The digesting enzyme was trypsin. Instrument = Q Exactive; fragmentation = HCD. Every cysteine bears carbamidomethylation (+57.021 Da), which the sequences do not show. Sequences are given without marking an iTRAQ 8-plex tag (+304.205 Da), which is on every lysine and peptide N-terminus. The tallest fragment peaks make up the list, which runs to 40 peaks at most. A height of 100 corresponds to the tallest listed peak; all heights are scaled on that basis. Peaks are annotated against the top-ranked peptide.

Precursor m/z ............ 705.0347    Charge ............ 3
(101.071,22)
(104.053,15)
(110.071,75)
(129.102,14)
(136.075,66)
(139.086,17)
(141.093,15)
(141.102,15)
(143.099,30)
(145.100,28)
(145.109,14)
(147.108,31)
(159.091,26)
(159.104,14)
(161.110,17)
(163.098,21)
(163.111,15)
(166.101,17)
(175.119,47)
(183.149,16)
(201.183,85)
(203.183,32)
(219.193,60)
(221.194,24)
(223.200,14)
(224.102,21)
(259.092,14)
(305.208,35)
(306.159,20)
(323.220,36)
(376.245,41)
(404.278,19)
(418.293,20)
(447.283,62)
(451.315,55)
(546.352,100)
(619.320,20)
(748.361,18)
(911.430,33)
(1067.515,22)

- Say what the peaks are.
  - y1, 175.119
- y2, 306.159
- y5, 619.320
- y6, 748.361
- y7, 911.430
- y9, 1067.515
- b1, 376.245
- b2, 447.283
- b3, 546.352
- M immonium, 104.053
- Y immonium, 136.075
- whole tag, 305.208

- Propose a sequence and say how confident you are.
  AAVPSGASTGVYEALEMR
Confidence: very strong

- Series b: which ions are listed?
  b1, b2 and b3.

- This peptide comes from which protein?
  phosphopyruvate hydratase (PCOR1329_LOCUS6598, A0ABN9PW94, Prorocentrum cordatum), residues 33 to 50.